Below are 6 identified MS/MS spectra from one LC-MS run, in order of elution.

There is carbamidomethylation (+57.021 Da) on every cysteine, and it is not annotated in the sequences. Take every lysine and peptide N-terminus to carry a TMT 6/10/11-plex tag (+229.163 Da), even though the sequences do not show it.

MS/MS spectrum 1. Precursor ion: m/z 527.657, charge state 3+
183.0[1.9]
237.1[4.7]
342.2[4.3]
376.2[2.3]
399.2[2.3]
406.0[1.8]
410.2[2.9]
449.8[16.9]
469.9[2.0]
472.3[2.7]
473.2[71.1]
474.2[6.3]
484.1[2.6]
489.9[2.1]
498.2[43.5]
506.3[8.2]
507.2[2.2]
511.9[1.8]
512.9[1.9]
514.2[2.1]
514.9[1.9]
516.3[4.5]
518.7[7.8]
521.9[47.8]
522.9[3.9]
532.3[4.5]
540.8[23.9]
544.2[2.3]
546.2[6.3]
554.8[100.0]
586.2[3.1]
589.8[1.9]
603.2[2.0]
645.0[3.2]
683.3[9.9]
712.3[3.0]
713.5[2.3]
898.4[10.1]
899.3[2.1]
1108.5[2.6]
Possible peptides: {"LQAQNNPLPK": "secure"}
Modifications: only the fixed ones
Calculated mass: 1579.9452 Da
Species: Homo sapiens
Peak assignments: y1 +K at 376.2 | y2 +P at 473.2 | y2 2+ at 237.1 | y3 +L at 586.2 | y4 +P at 683.3 | y4 2+ at 342.2 | y5 2+ +N at 399.2 | b6 at 898.4 | b6 2+ at 449.8 | b7 2+ +P at 498.2 | b8 +L at 1108.5 | b8 2+ at 554.8 | b9 2+ +P at 603.2 | a3 at 514.2 | p-H2O 3+ at 521.9 | y2 iso1 at 474.2 | b6 iso1 at 899.3

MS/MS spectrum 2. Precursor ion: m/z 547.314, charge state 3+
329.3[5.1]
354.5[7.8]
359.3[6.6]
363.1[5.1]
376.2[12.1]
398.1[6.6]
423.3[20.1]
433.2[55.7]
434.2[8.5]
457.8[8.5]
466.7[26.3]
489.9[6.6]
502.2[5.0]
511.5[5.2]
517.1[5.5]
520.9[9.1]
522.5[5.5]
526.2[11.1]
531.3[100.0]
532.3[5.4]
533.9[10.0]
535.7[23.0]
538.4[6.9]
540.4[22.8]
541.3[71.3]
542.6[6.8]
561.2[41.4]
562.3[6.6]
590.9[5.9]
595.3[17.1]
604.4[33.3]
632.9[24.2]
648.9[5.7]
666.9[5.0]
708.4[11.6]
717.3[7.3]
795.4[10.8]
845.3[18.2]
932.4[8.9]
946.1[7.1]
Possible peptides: {"VAGM[+15.9949]LQSFQGK": "secure"}
Modifications: oxidation on M4
Calculated mass: 1638.9169 Da
Species: Homo sapiens
Peak assignments: y1 +K at 376.2 | y2 +G at 433.2 | y3 +Q at 561.2 | y4 +F at 708.4 | y5 +S at 795.4 | y5 2+ at 398.1 | b1 +V at 329.3 | b5 at 717.3 | b6 +Q at 845.3 | b6 2+ at 423.3 | b7 +S at 932.4 | b7 2+ at 466.7 | b8 2+ +F at 540.4 | b10 2+ +QG at 632.9 | b7-H2O 2+ at 457.8 | b8-H2O 2+ at 531.3 | b9-H2O 2+ at 595.3 | b4 or b9 2+ at 604.4 | p-H2O 3+ at 541.3 | y2 iso1 at 434.2 | y3 iso1 at 562.3

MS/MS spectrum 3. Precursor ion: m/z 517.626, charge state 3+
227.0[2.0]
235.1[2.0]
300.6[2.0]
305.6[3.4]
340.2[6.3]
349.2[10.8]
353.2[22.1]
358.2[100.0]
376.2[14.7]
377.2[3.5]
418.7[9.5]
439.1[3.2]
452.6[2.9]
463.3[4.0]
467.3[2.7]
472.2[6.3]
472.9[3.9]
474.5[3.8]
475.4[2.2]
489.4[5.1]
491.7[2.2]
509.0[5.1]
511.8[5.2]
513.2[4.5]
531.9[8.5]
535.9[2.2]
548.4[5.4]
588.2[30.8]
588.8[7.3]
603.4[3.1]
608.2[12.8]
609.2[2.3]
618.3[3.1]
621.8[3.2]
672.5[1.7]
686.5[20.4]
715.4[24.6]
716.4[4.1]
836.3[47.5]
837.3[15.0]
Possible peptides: {"SGSFPMPELK": "secure"}
Modifications: only the fixed ones
Calculated mass: 1549.8580 Da
Species: Homo sapiens
Peak assignments: y1 +K at 376.2 | y2 +L at 489.4 | y3 +E at 618.3 | y4 +P at 715.4 | b4 at 608.2 | b5 2+ +P at 353.2 | b6 +M at 836.3 | b6 2+ at 418.7 | b7 2+ +P at 467.3 | b8 2+ +E at 531.9 | b9 2+ +L at 588.2 | y1-H2O or y4 2+ at 358.2 | y1 iso1 at 377.2 | b4 iso1 at 609.2 | y4 iso1 at 716.4 | b6 iso1 at 837.3

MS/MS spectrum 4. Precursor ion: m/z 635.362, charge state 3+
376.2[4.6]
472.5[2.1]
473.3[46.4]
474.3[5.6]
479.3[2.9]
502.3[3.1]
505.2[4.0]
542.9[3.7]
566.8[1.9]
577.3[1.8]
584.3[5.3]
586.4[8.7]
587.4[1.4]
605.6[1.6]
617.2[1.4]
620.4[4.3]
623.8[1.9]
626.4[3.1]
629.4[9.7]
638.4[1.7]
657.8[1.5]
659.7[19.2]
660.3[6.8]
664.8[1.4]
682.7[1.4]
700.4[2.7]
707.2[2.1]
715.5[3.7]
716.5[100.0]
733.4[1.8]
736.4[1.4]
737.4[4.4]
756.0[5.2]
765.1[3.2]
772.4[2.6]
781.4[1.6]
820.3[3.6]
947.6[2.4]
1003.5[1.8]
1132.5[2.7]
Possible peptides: {"ASFGSGPAVEWIPK": "probable"}
Modifications: only the fixed ones
Calculated mass: 1903.0609 Da
Species: Homo sapiens
Peak assignments: y1 +K at 376.2 | y2 +P at 473.3 | y3 +I at 586.4 | y4 +W at 772.4 | b6 at 736.4 | b9 +PAV at 1003.5 | b9 2+ at 502.3 | b10 +E at 1132.5 | b11 2+ +W at 659.7 | b12 2+ +I at 716.5 | b13-H2O 2+ at 756.0 | p-H2O 3+ at 629.4 | y2 iso1 at 474.3 | y3 iso1 at 587.4

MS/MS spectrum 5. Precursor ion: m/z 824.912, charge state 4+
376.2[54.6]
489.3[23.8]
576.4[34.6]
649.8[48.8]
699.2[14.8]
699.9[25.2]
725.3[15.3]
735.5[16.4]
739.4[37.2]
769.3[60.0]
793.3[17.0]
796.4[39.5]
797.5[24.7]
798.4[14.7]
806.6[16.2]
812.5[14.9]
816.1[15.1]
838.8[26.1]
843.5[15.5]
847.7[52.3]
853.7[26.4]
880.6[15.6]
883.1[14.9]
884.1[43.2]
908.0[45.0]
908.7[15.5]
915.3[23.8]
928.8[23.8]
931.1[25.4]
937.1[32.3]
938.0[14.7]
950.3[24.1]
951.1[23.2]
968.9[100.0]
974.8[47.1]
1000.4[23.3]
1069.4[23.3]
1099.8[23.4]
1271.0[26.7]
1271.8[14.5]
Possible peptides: {"TCAYAPSGNFVACGGLDNICSIYSLK": "probable"}
Modifications: only the fixed ones
Calculated mass: 3295.6081 Da
Species: Homo sapiens
Peak assignments: y1 +K at 376.2 | y2 +L at 489.3 | y3 +S at 576.4 | y4 +Y at 739.4 | y14 2+ at 915.3 | y15 2+ +A at 950.3 | y16 2+ +V at 1000.4 | b4 at 725.3 | b5 +A at 796.4 | b10 2+ at 649.8 | b14 2+ at 843.5 | b16 2+ +GL at 928.8 | b19 2+ +DNI at 1099.8 | b5 iso1 at 797.5

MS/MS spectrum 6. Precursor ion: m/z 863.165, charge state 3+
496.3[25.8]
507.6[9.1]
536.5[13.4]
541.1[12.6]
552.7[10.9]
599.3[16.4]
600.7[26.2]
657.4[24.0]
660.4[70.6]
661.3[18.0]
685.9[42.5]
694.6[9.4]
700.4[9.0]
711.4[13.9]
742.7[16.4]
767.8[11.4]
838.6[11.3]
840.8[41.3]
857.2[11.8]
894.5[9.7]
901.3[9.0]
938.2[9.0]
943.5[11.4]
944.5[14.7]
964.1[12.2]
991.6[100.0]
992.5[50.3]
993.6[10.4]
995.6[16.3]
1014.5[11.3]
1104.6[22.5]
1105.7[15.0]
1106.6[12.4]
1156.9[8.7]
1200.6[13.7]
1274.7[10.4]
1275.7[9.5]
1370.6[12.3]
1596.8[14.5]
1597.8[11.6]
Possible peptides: {"LIMAGTVVWIGILVYTDPAGLR": "probable"}
Modifications: only the fixed ones
Calculated mass: 2586.4810 Da
Species: Homo sapiens
Peak assignments: y9 at 991.6 | y10 +L at 1104.6 | y10 2+ at 552.7 | y12 +GI at 1274.7 | y13 2+ +I at 694.6 | b8 at 1014.5 | b9 +W at 1200.6 | b10 2+ +I at 657.4 | b11 +G at 1370.6 | b11 2+ at 685.9 | b12 2+ +I at 742.7 | b13 +L at 1596.8 | p-H2O 3+ at 857.2 | y9 iso1 at 992.5 | y10 iso1 at 1105.7 | y12 iso1 at 1275.7 | b13 iso1 at 1597.8

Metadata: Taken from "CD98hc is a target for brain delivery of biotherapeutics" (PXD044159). This sample is of Homo sapiens origin. The digesting enzyme was trypsin. Acquired on Orbitrap Fusion with CID. MS2 resolution: low (0.5 m/z tolerance).